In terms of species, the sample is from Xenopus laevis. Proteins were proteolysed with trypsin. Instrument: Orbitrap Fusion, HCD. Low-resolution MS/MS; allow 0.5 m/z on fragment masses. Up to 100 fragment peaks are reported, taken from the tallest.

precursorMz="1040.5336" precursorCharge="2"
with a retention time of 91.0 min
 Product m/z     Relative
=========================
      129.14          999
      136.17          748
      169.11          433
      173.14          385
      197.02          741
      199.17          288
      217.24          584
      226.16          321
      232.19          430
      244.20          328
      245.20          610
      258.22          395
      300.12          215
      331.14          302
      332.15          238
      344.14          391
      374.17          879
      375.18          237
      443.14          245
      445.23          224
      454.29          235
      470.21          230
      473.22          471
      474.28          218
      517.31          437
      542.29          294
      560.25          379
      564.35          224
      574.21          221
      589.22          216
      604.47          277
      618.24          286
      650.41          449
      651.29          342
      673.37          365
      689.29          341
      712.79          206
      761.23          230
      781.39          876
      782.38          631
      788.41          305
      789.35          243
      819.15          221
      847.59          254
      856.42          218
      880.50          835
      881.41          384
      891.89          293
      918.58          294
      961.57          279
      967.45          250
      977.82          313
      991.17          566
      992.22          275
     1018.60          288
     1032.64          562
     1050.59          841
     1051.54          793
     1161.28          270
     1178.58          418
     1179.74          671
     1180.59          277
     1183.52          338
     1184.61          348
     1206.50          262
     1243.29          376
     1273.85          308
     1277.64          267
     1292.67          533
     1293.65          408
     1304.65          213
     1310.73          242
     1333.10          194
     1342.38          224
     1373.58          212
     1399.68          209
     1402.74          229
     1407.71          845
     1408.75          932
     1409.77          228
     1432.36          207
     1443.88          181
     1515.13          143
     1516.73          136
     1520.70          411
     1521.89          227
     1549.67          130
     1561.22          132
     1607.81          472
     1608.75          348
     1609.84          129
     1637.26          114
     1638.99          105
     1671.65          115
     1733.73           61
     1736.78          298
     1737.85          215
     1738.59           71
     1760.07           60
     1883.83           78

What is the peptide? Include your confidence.
  VPFESIDNQGIVYTWVGR (99%)

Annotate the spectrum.
1408.75: y12 13C
781.39: y6
1407.71: y12
1050.59: y9
880.50: y7
136.17: imm(Y)
197.02: b2
991.17: y17 2+
1292.67: y11
1607.81: y14
473.22: b4
517.31: y4
169.11: a2
232.19: y2
1178.58: y10
1520.70: y13
1293.65: y11 13C
344.14: b3
881.41: y7 13C
560.25: b5
673.37: b6
1608.75: y14 13C
1183.52: b11-NH3
788.41: b7
331.14: y3
1736.78: y15
542.29: b5-H2O
618.24: y5
761.23: y13 2+
1521.89: y13 13C
445.23: a4
1737.85: y15 13C
1883.83: y16

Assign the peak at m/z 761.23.
At m/z 761.23 the ion is y13 2+, which denotes the last 13 residues (IDNQGIVYTWVGR), charge 2+.

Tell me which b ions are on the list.
b2, b3, b4, b5, b6 and b7.

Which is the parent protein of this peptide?
Protein flightless-1 homolog (flii.L, A0A1L8EYW2), residues 1092 to 1109 (not unique: other genes encoding it, 2).

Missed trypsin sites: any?
There are none.